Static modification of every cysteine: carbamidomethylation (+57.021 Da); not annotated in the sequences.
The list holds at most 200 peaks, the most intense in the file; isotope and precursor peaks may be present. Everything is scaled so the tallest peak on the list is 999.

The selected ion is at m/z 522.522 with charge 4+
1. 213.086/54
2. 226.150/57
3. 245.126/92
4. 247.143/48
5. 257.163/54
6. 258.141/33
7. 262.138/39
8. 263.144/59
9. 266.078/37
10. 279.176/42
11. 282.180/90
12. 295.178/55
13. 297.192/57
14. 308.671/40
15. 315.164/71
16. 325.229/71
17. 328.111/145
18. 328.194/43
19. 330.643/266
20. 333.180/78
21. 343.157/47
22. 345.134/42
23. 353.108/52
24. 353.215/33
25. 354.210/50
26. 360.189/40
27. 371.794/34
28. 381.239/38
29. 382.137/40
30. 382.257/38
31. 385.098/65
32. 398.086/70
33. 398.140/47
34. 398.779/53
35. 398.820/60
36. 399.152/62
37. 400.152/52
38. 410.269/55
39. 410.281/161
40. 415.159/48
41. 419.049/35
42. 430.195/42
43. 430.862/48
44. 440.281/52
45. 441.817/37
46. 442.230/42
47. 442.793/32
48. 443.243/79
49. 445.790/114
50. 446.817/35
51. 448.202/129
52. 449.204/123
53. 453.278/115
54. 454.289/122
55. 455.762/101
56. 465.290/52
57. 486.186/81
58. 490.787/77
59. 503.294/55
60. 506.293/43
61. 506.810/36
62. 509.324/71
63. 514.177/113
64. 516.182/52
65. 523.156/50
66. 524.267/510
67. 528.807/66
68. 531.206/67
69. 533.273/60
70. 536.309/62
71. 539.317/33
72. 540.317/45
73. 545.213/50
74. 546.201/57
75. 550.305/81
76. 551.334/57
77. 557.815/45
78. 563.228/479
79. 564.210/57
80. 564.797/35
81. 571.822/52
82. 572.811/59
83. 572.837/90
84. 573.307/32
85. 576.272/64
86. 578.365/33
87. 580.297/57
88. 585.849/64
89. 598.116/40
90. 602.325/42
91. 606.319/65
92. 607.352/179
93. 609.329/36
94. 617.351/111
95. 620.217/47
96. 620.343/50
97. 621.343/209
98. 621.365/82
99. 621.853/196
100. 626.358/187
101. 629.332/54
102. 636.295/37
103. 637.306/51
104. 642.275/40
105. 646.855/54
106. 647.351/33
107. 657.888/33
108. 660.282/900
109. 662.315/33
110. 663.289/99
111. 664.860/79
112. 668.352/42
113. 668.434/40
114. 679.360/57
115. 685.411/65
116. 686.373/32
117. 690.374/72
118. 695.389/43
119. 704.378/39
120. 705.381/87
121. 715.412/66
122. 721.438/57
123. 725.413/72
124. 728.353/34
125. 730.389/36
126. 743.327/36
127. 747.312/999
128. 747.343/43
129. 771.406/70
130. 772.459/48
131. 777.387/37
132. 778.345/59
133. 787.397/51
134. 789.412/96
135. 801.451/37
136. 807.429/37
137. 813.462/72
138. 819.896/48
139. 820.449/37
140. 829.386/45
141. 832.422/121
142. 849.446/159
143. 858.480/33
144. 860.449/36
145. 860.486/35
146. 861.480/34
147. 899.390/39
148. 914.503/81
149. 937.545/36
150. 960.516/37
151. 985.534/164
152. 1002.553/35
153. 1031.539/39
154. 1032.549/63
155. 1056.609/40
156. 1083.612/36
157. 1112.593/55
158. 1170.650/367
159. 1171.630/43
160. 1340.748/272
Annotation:
y2 +DK: 262.138
y3 +A: 333.180
y4 +D: 448.202
y5 +D: 563.228
y6 +P: 660.282
y6^2: 330.643
y7 +S: 747.312
b3 +AGK: 257.163
b4 +P: 354.210
b5 +V: 453.278
b6^2 +Y: 308.671
b8 +SE: 832.422
b9 +K: 960.516
b11 +PL: 1170.650
b12^2 +A: 621.343
b13 +V: 1340.748
b16^2 +SPD: 820.449
y3-H2O: 315.164
y4-H2O: 430.195
y5-H2O: 545.213
y5-NH3: 546.201
y6-H2O: 642.275
y9-H2O: 899.390
b14-H2O^2: 705.381
int PLA: 282.180
int PDD: 328.111
int PVY: 360.189
int PDDA: 399.152
int SEKP: 442.230
int PDDAD: 514.177
Putative peptide: AGKPVYSEKPLAVSPDDADK
ID confidence: 99%
Mods: none
Molecular formula: C92H147N23O32
Calculated monoisotopic mass: 2086.0582 Da
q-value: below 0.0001
Species: Caulobacter vibrioides
Measured neutral mass: 2086.059 Da

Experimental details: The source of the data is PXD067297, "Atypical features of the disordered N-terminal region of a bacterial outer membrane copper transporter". Organism of origin: Caulobacter vibrioides NA1000. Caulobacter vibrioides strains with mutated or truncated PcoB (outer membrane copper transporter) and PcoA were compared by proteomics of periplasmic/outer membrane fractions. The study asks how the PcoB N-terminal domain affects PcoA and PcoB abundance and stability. Experimental condition: strain: NA1000; medium: PYE. The proteins were cleaved with trypsin. Tandem mass spectra were obtained on timsTOF Pro.